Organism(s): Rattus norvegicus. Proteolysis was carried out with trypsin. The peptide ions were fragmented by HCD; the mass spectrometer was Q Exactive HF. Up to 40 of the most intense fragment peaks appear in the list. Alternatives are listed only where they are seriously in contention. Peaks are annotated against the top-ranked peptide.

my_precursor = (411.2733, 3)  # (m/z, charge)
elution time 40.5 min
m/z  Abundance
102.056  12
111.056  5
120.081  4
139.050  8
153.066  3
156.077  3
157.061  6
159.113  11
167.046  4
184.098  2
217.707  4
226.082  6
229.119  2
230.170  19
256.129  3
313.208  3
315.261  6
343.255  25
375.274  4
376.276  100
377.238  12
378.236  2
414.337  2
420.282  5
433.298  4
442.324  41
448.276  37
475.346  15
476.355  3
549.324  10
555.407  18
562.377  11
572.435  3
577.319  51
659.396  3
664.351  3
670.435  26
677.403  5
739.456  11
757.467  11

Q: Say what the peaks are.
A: {"229.119": "internal LD", "230.170": "whole tag", "315.261": "a1", "343.255": "b1", "376.276": "y1", "442.324": "b2", "475.346": "y2", "555.407": "b3", "562.377": "y3", "659.396": "y4-H2O", "670.435": "b4", "677.403": "y4", "739.456": "b5-H2O", "757.467": "b5"}

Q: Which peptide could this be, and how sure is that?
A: {"[+229.1629]-IVLDSVK[+229.1629]": "high"}